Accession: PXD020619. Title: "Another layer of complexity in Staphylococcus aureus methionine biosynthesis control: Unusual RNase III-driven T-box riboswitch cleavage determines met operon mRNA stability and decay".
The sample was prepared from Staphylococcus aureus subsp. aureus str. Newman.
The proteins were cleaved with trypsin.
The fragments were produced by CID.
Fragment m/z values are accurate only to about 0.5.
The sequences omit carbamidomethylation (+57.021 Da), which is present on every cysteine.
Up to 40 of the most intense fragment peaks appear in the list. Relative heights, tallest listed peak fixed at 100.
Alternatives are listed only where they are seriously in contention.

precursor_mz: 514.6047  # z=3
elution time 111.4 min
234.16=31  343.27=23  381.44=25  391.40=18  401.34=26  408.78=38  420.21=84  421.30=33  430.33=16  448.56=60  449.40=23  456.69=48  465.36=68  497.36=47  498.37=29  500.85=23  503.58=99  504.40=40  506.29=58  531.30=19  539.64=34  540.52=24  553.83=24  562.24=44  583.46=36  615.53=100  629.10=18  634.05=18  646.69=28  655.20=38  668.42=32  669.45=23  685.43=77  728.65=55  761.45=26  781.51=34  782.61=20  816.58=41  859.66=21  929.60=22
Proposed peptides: {"[Delta:H(2)C(2)]-LYHDLLNQVADSK": "doubtful, 30%"}
Fragment matches:
- 234.16: y2
- 420.21: y4
- 761.45: y7
- 381.44: y7++
- 668.42: b5
- 781.51: b6
- 391.40: b6++
- 448.56: b7++
- 562.24: b9++
- 655.20: b11++
- 421.30: y4 M+1
- 782.61: b6 M+1